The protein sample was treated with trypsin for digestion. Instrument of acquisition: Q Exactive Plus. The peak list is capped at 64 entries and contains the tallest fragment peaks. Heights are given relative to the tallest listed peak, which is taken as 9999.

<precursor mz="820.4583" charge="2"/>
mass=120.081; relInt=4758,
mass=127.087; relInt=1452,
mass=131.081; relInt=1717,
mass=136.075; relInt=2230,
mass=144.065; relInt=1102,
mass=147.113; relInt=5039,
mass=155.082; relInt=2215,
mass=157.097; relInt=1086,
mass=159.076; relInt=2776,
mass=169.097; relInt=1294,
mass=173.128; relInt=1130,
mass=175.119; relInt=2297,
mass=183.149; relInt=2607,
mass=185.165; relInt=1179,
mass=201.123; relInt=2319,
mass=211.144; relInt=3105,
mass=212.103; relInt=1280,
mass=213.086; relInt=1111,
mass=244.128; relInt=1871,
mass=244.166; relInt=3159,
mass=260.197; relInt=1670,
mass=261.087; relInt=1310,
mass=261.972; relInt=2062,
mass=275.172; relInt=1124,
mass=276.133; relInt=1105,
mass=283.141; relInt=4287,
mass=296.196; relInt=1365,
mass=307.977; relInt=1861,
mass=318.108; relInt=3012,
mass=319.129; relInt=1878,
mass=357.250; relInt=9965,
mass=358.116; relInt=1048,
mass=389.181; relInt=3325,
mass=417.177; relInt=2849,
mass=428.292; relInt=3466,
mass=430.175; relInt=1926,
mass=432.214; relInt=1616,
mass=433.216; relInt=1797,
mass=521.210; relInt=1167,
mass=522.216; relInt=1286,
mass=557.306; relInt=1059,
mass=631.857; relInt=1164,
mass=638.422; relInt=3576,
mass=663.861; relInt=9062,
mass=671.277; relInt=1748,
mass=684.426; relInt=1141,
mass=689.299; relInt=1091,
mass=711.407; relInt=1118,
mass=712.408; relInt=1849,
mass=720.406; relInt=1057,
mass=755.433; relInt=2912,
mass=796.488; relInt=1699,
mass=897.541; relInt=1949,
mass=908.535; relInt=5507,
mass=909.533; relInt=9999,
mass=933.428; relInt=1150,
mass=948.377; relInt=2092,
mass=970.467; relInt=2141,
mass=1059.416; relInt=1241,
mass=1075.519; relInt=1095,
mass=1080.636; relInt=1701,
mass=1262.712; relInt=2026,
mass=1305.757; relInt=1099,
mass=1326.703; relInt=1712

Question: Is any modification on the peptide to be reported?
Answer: Yes, this peptide carries oxidation on M7.

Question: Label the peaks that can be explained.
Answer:
  147.113 y1+ +K
  260.197 y2+ +L
  357.250 y3+ +P
  428.292 y4+ +A
  638.422 y6+ +PI
  796.488 y8+ +GT
  897.541 y9+ +T
  1326.703 y13+
  663.861 y13++
  720.406 y14++ +L
  201.123 b2+ +IS
  1262.712 y13-CH4SO+
  631.857 y13-CH4SO++
  711.407 y14-H2O++
  296.196 b3-H2O+
  173.128 a2+
  283.141 PGQ internal
  430.175 PGQM[Oxidation] internal

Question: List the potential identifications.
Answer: ISLPGQM[Oxidation]TGTPIAPLK
Reliability: 99%
Also possible: none

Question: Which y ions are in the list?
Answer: y1, y2, y3, y4, y6, y8, y9, y13 and y14.